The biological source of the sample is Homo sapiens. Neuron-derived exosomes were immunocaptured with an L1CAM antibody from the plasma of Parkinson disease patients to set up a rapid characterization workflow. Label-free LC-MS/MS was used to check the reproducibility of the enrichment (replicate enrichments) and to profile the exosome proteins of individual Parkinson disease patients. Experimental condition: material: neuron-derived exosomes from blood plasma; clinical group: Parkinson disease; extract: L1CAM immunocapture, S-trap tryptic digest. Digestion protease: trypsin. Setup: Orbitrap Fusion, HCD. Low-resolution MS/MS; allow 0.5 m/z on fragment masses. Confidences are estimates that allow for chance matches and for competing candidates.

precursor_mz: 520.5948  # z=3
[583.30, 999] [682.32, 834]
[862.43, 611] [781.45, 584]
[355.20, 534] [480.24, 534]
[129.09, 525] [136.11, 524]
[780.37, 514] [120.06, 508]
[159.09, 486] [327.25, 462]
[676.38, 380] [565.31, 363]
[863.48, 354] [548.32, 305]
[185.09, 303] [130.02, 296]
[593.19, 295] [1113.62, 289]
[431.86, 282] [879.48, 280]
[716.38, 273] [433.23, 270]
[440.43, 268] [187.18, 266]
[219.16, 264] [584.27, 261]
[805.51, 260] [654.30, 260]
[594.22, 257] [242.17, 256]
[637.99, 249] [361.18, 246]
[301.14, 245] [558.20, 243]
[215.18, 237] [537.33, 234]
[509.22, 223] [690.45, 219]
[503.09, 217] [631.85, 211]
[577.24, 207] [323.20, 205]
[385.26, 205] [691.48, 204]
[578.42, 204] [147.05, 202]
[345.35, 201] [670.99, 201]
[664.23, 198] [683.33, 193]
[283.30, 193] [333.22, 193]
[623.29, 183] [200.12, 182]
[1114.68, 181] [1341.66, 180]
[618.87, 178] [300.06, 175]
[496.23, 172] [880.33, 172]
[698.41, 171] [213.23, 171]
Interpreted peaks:
219.16 → y2 +IS
698.41 → y7
385.26 → b3 +RLD
548.32 → b4 +Y
676.38 → b5 +Q
805.51 → b6 +E
862.43 → b7 +G
431.86 → b7 2+
480.24 → b8 2+ +P
1113.62 → b10 +PG
1341.66 → b12 +VE
129.09 → a1
242.17 → a2
136.11 → immonium Y
863.48 → b7 isotope
1114.68 → b10 isotope
First choice: RLDYQEGPPGVEIS
Estimated probability: 99%
Modifications: none | Calculated mass: 1558.7627 Da | Share of listed intensity explained: 27% | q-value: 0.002 | Protein: Inter-alpha-trypsin inhibitor heavy chain H4 (ITIH4, Q14624) | Location: 911-924 | Species: Homo sapiens | Measured neutral mass: 1558.763 Da | Peptide ends: one end was not made by the enzyme